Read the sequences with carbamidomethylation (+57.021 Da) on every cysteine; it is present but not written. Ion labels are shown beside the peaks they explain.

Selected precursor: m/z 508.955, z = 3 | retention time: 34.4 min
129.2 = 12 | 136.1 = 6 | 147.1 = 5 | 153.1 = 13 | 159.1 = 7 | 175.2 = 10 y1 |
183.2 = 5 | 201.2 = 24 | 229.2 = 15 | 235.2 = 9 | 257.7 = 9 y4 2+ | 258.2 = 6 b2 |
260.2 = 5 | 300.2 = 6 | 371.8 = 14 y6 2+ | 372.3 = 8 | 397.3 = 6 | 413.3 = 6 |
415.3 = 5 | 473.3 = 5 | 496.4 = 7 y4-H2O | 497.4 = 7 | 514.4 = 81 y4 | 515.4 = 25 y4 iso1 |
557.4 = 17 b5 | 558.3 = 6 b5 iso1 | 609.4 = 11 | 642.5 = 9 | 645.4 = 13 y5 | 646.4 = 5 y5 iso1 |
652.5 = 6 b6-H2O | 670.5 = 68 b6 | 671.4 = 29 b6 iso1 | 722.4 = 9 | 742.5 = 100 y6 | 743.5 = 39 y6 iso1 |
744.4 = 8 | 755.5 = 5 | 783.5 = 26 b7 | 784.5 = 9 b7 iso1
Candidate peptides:
1. KEDLALIPMPIER	confident, 99%
PTMs: none | Theoretical neutral mass: 1523.8382 Da | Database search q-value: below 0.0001 | Protein: Gamma-glutamyltransferase (Nmar_1004, A9A3G8) | Measured neutral mass: 1523.843 Da | Order not shown by the fragments: K1-E2, D3-A5, P10-E12

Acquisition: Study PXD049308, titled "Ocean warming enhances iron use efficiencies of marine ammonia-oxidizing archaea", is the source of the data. Organism of origin: Nitrosopumilus maritimus SCM1. Sample details: strain: SCM1; material: whole cells; medium: trace metal clean medium with 1 mM ammonia. Digestion of the proteins employed trypsin. The spectra were recorded on Orbitrap Fusion. Expect fragment mass errors of up to 0.5 m/z.